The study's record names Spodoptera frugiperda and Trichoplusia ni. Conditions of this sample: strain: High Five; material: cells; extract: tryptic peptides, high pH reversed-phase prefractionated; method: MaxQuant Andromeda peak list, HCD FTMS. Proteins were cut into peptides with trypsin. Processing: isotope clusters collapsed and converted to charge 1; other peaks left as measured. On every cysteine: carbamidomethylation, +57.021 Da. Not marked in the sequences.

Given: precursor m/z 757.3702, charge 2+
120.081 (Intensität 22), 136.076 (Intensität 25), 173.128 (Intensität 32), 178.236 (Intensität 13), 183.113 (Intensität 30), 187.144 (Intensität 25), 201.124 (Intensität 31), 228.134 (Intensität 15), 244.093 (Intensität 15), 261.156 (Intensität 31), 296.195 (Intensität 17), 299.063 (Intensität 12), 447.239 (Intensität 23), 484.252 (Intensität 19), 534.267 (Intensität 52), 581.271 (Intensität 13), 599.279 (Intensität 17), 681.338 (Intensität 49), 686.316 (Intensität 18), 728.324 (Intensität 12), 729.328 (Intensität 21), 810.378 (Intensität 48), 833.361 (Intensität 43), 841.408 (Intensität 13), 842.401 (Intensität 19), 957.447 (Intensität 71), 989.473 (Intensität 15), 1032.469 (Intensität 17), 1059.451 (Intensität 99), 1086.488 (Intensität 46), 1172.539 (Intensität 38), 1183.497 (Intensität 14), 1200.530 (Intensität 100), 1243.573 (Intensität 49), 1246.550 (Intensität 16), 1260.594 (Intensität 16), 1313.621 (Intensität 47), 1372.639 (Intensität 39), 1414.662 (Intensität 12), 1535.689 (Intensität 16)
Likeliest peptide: VTLNEFEFSWNK
Match confidence: 99%
Formula: C71H100N16O21 | Calculated mass: 1512.7249 Da | Mass error: +0.6 ppm | Intensity explained: 54% | Bonds covered: 10 of 11 | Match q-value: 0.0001 | Neutral mass: 1512.726 Da | Residues whose order the peaks leave open: N11-K12
Fragment matches: 261.156 is y2 | 447.239 is y3 | 534.267 is y4 | 681.338 is y5 | 810.378 is y6 | 957.447 is y7 | 1086.488 is y8 | 1200.530 is y9 | 1313.621 is y10 | 1414.662 is y11 | 201.124 is b2 | 1183.497 is y9-NH3 | 183.113 is b2-H2O | 296.195 is b3-H2O | 173.128 is a2 | 228.134 is LN internal | 244.093 is NE internal | 120.081 is F immonium